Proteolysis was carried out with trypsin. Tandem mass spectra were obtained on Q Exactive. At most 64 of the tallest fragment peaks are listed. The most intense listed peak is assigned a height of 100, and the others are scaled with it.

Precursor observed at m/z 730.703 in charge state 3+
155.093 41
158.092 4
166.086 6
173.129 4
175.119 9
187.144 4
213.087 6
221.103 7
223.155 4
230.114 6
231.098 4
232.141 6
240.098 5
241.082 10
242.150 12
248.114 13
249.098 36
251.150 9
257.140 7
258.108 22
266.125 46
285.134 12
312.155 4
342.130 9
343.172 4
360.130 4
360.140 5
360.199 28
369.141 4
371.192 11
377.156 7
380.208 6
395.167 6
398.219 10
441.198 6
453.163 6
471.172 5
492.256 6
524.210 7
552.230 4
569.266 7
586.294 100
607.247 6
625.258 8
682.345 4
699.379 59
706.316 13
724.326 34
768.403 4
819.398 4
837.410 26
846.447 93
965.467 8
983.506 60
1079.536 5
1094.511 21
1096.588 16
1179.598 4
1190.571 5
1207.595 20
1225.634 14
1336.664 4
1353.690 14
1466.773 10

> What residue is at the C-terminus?
R, that is, arginine.

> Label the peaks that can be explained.
586.294	y5
846.447	y7
983.506	y8
699.379	y6
266.125	b2
249.098	b2-NH3
724.326	b6
360.199	y3
837.410	b7
258.108	internal-QE
1094.511	b9
1207.595	b10
1096.588	y9
1353.690	y11
1225.634	y10
706.316	b6-H2O
248.114	b2-H2O
242.150	internal-IQ
285.134	y5-NH3(2+)
371.192	internal-IQE
1466.773	y12
398.219	internal-LHF
175.119	y1
251.150	internal-LH
342.130	internal-EET-H2O
625.258	b5
965.467	b8
377.156	b3-H2O
524.210	b4
569.266	y5-NH3
607.247	b5-H2O
395.167	b3
230.114	internal-QE-CO
232.141	y2
213.087	internal-ET-H2O
492.256	y8(2+)
1190.571	b10-NH3
360.140	internal-EET
240.098	internal-QE-H2O
223.155	internal-LH-CO
158.092	y1-NH3
819.398	b7-H2O
1179.598	a10
231.098	internal-ET
343.172	y3-NH3
1336.664	y11-NH3

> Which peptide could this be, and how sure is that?
#1 HQEETVIQELHFLPEQGR, 0.99

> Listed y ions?
y1, y2, y3, y5, y6, y7, y8, y9, y10, y11 and y12.

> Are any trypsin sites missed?
Zero missed sites.